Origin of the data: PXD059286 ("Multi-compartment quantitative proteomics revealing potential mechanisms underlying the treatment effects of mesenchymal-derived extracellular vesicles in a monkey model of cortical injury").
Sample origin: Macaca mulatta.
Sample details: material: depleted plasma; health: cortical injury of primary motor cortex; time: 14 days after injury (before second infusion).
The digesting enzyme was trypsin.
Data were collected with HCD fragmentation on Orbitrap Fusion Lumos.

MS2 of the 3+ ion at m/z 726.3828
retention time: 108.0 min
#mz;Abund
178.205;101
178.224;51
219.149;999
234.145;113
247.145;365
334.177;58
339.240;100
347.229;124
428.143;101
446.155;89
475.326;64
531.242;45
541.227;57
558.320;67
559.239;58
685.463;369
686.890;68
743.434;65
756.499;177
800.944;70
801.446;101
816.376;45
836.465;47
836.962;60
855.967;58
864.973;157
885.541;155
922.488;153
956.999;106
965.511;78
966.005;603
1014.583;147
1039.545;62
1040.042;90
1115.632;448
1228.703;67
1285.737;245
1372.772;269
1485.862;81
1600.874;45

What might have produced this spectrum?
VFSN(+0.98)GADLSGITEEAPLKLSK, 0.99

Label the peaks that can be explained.
219.149 = a2 | 234.145 = y2 | 247.145 = b2 | 334.177 = b3 | 339.240 = int PLK | 347.229 = y3 | 475.326 = y4 | 558.320 = y10^2 | 685.463 = y6 | 686.890 = y13^2 | 743.434 = y14^2 | 756.499 = y7 | 800.944 = y15^2 | 801.446 = y15^2 iso1 | 836.465 = y16^2 | 836.962 = y16^2 iso1 | 855.967 = y17-H2O^2 | 864.973 = y17^2 | 885.541 = y8 | 922.488 = y18^2 | 956.999 = y19-H2O^2 | 966.005 = y19^2 | 1014.583 = y9 | 1039.545 = y20^2 | 1040.042 = y20^2 iso1 | 1115.632 = y10 | 1285.737 = y12 | 1372.772 = y13 | 1485.862 = y14 | 1600.874 = y15

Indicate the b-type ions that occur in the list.
b2 and b3.